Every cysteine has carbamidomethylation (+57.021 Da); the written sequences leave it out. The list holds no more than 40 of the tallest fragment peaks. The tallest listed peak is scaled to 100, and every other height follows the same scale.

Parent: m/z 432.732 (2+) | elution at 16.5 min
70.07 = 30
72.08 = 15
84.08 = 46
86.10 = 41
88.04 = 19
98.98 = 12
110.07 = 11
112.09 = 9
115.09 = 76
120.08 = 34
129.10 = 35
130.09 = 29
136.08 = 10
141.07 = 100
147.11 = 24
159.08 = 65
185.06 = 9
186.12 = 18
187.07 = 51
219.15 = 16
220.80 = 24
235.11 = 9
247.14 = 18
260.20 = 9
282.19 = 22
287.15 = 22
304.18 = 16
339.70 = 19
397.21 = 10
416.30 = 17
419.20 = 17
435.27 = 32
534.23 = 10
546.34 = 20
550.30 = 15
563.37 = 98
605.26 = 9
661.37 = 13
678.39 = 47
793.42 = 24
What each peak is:
m/z 563.37: y(4)+
m/z 159.08: a(2)+
m/z 187.07: b(2)+
m/z 678.39: y(5)+
m/z 84.08: imm. K-NH3
m/z 86.10: imm. L/I
m/z 129.10: y(1)-H2O+
m/z 120.08: imm. F
m/z 130.09: y(1)-NH3+
m/z 793.42: y(6)+
m/z 147.11: y(1)+
m/z 282.19: y(4)++
m/z 546.34: y(4)-NH3+
m/z 88.04: imm. D
m/z 339.70: y(5)++
m/z 419.20: int(DFR)
m/z 416.30: y(3)+
m/z 304.18: int(FR)
m/z 661.37: y(5)-NH3+
m/z 534.23: int(DDFR)
m/z 397.21: y(6)++
m/z 260.20: y(2)+
m/z 605.26: b(5)+
m/z 112.09: imm. R-NH3
Interpretation: ADDFRLK (confidence 95%)
PTMs: none
Molecular formula: C38H61N11O12
Calculated monoisotopic mass: 863.4501 Da
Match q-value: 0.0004
Taxon: Homo sapiens
Observed mass: 863.449 Da
Residues whose order the peaks leave open: none

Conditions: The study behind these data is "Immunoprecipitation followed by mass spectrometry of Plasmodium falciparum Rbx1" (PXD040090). The analysed material came from Plasmodium falciparum 3D7. Conditions of this sample: treatment: Myc-Trap immunoprecipitation; extract: anti-Myc immunoprecipitate eluate. Proteolysis was carried out with trypsin. MS/MS on Q Exactive HF, fragmentation by HCD.